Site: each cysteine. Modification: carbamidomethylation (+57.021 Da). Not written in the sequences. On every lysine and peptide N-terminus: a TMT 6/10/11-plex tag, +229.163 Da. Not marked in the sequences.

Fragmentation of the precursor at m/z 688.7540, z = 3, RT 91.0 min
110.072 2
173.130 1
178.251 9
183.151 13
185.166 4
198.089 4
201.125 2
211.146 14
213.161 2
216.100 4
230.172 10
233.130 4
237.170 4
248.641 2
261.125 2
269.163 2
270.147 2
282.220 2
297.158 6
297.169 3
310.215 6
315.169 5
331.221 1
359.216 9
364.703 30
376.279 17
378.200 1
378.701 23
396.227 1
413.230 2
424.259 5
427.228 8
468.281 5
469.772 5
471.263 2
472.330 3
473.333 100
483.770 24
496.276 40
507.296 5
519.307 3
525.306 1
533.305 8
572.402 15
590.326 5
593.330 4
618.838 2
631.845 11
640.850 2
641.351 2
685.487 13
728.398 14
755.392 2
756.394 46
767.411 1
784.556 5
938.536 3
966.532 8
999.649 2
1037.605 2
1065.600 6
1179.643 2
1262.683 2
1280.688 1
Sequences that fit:
1. EHPYPLVNTVIVPK	0.99
Chemical formula: C92[13C]8H160N20[15N]2O24; Intensity explained: 87%; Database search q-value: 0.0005; Protein's organism: Desulfitobacterium hafniense
Peak assignments:
376.279 y1
473.333 y2
237.170 y2++
572.402 y3
685.487 y4
784.556 y5
999.649 y7
359.216 b1
496.276 b2
248.641 b2++
593.330 b3
297.169 b3++
756.394 b4
378.701 b4++
427.228 b5++
966.532 b6
483.770 b6++
1065.600 b7
533.305 b7++
1179.643 b8
590.326 b8++
1280.688 b9
640.850 b9++
1262.683 b9-H2O
631.845 b9-H2O++
331.221 a1
468.281 a2
728.398 a4
938.536 a6
1037.605 a7
173.130 TV-CO internal
183.151 PL-CO internal
185.166 LV-CO internal
198.089 NT-H2O internal
201.125 TV internal
211.146 PL internal
213.161 LV internal
216.100 NT internal
233.130 PY-CO internal
261.125 PY internal
297.158 VNT-H2O internal
310.215 PLV internal
315.169 VNT internal
424.259 PLVN internal
471.263 PYPL internal
525.306 PLVNT internal
110.072 imm. H
230.172 cleaved tag
641.351 b9++ M+1

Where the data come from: Sample from Desulfitobacterium hafniense DCB-2. Protein digestion was performed with trypsin. The spectra come from Orbitrap Fusion Lumos, and fragmentation was by HCD.